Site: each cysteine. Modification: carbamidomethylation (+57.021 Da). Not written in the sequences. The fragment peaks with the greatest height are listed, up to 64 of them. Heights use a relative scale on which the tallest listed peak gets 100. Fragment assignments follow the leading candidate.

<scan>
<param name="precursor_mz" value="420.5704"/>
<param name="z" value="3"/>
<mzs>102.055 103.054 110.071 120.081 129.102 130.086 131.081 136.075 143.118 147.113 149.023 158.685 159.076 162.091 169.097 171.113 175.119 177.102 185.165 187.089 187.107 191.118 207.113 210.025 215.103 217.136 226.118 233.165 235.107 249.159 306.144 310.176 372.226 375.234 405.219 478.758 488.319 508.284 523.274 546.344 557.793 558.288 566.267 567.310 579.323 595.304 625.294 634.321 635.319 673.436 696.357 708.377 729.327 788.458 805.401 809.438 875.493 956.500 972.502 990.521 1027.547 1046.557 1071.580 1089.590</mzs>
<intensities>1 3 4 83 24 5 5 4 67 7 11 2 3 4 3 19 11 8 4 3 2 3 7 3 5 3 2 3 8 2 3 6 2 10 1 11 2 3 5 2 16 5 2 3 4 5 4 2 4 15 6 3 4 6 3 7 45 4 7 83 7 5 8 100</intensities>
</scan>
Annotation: y10 at 1089.59; y9 at 990.52; a2 at 143.12; y8 at 875.49; b2 at 171.11; y6 at 673.44; y1 at 175.12; y3 at 375.23; y10-H2O at 1071.58; b10 at 972.50; y7 at 788.46; VD internal at 215.10; y4 at 488.32; VD-CO internal at 187.11
Shortlist:
  GLVDSDKGISLR - very strong, 99%
Mods: none; Molecular formula: C53H94N16O19; Theoretical neutral mass: 1258.6881 Da; Precursor mass error: +1.0 ppm; Matched intensity: 54%; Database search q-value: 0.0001; Order not shown by the fragments: G1-L2, K7-G8

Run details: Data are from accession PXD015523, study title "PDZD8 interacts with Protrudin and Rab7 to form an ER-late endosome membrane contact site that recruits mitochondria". Sample origin: Homo sapiens. DSP-crosslinked HCT116 lysates; antibody pull-down on protein G magnetic beads, on-column trypsin digestion, C18 StageTips; 50 cm PepMap column, 140 min gradient, Q Exactive Plus, data-dependent top-10 HCD; MaxQuant/Andromeda peak lists. The sample: strain: HCT116; material: cells; treatment: DSP crosslinking; extract: immunoprecipitation, on-bead tryptic digest. Enzyme used for proteolysis: trypsin. Instrument used: Q Exactive Plus. Note that fragments of known charge are reported as if singly charged.